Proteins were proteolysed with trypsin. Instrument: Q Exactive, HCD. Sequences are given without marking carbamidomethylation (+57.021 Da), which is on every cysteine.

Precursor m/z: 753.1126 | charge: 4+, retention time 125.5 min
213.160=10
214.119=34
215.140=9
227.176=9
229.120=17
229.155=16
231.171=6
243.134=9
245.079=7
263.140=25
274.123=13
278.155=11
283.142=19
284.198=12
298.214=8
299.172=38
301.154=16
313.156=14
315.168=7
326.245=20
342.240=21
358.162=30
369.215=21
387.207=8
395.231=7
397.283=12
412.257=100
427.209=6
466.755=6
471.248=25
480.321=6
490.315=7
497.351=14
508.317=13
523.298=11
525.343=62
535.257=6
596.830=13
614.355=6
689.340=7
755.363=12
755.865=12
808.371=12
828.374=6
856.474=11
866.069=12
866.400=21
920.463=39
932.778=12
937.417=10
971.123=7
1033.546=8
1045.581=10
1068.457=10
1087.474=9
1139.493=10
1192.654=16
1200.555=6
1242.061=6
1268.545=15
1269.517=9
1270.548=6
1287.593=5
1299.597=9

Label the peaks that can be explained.
278.16,y2+
535.26,y4+
808.37,y6+
937.42,y7+
1068.46,y8+
1139.49,y9+
1268.55,y10+
755.36,y12++
1242.06,y20++
828.37,y20+++
866.07,y21+++
932.78,y23+++
214.12,b2+
301.15,b3+
283.14,b3-H2O+
315.17,int. NSI
358.16,int. IDE
471.25,int. IIDE
755.87,y12++ isotope
866.40,y21+++ isotope

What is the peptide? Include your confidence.
VNSIIDEYHNISDLKEAMECIQEMK (firm)

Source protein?
Eukaryotic translation initiation factor 4 gamma 2 (NEMVEDRAFT_v1g130495, A7ST03), residues 466 to 490.